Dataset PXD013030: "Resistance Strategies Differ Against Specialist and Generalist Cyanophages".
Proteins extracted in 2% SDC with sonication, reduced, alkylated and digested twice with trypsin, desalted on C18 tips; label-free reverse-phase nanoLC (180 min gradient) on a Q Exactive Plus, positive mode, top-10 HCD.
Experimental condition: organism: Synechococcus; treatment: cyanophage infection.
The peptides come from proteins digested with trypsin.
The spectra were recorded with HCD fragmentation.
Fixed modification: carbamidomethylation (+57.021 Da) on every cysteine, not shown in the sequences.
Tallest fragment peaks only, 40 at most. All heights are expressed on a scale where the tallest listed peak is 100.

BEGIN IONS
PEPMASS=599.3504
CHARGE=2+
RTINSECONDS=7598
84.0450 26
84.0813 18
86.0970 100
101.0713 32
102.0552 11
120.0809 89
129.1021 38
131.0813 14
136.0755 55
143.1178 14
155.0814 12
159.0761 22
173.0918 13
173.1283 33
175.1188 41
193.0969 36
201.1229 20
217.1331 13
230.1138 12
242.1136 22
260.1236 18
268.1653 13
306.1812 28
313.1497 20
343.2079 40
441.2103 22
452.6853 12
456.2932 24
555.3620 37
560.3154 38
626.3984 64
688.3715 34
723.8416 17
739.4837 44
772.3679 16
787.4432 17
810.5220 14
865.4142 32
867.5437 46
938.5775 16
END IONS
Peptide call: SATAGALAVIPAR
Match probability: 99%
Other possibilities: none close
Modifications: none | Molecular formula: C52H92N16O16 | Theoretical neutral mass: 1196.6877 Da | Error: -1.2 ppm | Intensity explained: 50% | Precursor neutral mass: 1196.686 Da
Matched peaks:
86.10  immonium L/I
626.40  y6
867.54  y9
739.48  y7
175.12  y1
343.21  y3
555.36  y5
456.29  y4
159.08  b2
441.21  b6-H2O
242.11  b3-H2O
313.15  b4-H2O
260.12  b3
938.58  y10
131.08  a2
810.52  y8
173.09  AT internal
155.08  AT-H2O internal
230.11  TAG internal